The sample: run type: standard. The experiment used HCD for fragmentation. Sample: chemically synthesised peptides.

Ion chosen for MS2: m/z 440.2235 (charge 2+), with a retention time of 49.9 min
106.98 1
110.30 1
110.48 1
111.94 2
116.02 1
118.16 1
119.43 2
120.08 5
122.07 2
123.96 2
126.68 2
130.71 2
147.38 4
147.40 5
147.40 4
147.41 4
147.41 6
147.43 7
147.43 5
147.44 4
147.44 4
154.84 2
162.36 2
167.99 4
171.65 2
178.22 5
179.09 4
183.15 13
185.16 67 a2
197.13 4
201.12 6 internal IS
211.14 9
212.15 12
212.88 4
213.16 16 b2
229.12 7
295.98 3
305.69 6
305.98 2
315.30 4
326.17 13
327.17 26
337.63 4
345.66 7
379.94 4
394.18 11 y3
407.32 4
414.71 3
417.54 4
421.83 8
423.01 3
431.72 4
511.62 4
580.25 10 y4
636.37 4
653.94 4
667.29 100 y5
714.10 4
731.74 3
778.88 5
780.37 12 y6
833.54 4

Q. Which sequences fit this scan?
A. {"VISWSC[Carbamidomethyl]K": "very likely"}

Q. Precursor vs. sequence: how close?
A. Theoretical m/z 440.2233; mass error +0.5 ppm.

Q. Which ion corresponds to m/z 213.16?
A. The peak at m/z 213.16 is b2: the first 2 residues (VI), charge 1+.